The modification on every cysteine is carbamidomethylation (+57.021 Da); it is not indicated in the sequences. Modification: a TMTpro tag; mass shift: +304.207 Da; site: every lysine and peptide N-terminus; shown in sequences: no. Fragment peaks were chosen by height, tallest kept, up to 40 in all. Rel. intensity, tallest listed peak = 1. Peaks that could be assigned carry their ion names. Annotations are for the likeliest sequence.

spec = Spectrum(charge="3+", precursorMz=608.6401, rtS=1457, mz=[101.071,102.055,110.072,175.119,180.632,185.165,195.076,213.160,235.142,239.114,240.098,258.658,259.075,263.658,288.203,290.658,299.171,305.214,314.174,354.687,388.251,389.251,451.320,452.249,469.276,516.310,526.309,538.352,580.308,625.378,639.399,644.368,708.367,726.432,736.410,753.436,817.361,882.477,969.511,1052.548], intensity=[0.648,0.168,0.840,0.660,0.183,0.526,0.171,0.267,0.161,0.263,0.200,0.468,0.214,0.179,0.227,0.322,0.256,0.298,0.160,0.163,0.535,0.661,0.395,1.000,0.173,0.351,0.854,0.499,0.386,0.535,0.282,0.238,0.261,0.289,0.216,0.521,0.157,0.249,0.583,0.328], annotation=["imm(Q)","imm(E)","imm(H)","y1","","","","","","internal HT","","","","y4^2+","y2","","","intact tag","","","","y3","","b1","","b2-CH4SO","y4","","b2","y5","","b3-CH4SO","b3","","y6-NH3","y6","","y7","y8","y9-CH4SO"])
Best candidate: M[Oxidation]QQM[Oxidation]SEQVHTLR (prob. 99%)
Elemental formula: C68[13C]7H127N21[15N]2O25S2
Error: -0.3 ppm
Matched intensity: 64%
Backbone bonds with an ion: 11 of 11
Measured neutral mass: 1822.898 Da

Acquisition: Source species: Homo sapiens. The sample: strain: HEK293; material: cells; fraction: 2. Proteins were proteolysed with trypsin. Acquisition details: instrument Q Exactive, fragmentation HCD.